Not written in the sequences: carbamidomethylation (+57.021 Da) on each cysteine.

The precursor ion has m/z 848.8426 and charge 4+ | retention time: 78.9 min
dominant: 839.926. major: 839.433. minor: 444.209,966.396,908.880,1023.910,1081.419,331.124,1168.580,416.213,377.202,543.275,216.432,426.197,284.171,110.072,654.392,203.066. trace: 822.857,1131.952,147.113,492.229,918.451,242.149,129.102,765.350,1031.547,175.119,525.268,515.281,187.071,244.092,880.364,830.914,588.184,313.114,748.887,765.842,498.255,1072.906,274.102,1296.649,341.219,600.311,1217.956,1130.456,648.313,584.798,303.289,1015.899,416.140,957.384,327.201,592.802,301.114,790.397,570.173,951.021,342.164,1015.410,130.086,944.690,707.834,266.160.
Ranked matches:
- SDAGLVGGGEDGDTDDDGDDDDDDRGSDGLSIHK, confident
Calculated monoisotopic mass: 3391.3316 Da | Precursor error: +2.9 ppm | Intensity explained: 60% | Cleavages seen: 19 of 33 | Protein match: Receptor-type tyrosine-protein phosphatase zeta (PTPRZ1, P23471) | Protein positions: 1408-1441 | Precursor neutral mass: 3391.341 Da | Order not shown by the fragments: S1-D2, G7-D11, G12-D13, D24-D28, G29-I32
Peak assignments: 110.072 is imm H; 129.102 is y1-H2O; 130.086 is y1-NH3; 147.113 is y1; 187.071 is int. DA; 203.066 is b2; 242.149 is int. AGL; 244.092 is int. DAG; 266.160 is y2-H2O; 274.102 is b3; 284.171 is y2; 301.114 is int. GGGE; 313.114 is b4-H2O; 327.201 is int. GLVG; 331.124 is b4; 341.219 is int. AGLV; 416.213 is a5; 426.197 is b5-H2O; 444.209 is b5; 515.281 is a6; 525.268 is b6-H2O; 543.275 is b6; 592.802 is y11²⁺; 654.392 is y6; 707.834 is y13²⁺; 765.350 is y14²⁺; 822.857 is y15²⁺; 839.433 is y8-NH3; 880.364 is y16²⁺; 908.880 is y17²⁺; 957.384 is y18-H2O²⁺; 966.396 is y18²⁺; 1023.910 is y19²⁺; 1072.906 is y20-NH3²⁺; 1081.419 is y20²⁺; 1130.456 is b13; 1131.952 is y21²⁺; 1217.956 is y23²⁺
Probably co-isolated: QASIQHIQNAIDTEK, charge 2, m/z 848.44; its peaks: 377.202 is y3; 492.229 is y4; 790.397 is y7; 918.451 is y8; 1296.649 is y11

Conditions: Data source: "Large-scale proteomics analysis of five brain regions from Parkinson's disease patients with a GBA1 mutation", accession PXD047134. Species: Homo sapiens. Non-targeted proteomics of post-mortem brain tissue from Parkinson's disease patients with a GBA1 mutation, idiopathic Parkinson's disease patients and matched controls. The study asks how protein levels and pathways differ between these groups across five brain regions. Experimental condition: material: brain tissue; clinical group: control. The digestion used trypsin. The instrument in this experiment was Q Exactive HF; ions were fragmented by HCD.